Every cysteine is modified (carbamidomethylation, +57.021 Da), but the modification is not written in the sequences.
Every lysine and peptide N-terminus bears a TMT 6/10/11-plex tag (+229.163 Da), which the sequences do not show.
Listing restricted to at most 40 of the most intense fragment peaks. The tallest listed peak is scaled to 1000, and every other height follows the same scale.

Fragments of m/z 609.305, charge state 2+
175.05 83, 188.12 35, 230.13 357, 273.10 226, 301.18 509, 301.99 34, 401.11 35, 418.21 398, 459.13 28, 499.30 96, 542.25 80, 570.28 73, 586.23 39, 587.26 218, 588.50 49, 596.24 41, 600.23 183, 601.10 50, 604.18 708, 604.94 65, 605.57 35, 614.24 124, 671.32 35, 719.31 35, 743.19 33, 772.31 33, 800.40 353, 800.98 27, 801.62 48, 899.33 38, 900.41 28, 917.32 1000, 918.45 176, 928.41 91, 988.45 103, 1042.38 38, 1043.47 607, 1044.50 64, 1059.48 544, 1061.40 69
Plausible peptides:
1) APTDGEQDR (0.99)
PTMs: only the fixed ones | Calculated mass: 1216.5887 Da | Source protein: Leucine--tRNA ligase (leuS, Q8XBN8) | Residues: 739-747 | Neutral mass: 1216.595 Da | Residues the ladder does not order: P2-T3
Fragment matches: y1 175.05, y3 418.21, y5 604.18, y6 719.31, y8 917.32, y8^2 459.13, b1 301.18, b3 499.30, b4 614.24, b5 671.32, b6 800.40, b7 928.41, b8 1043.47, y3-NH3 401.11, y5-H2O 586.23, y5-NH3 587.26, y8-H2O 899.33, b4-H2O 596.24, a6 772.31, y2-NH3 or a1 273.10, prec-H2O^2 600.23, y8 13C 918.45, b8 13C 1044.50

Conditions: Taxon: Escherichia coli. Sample details: strain: DH5-alpha; material: cell lysate digest; medium: LB broth. Digested with trypsin. Peptides were fragmented with CID and the spectra were recorded on Orbitrap Fusion. Expect fragment mass errors of up to 0.5 m/z.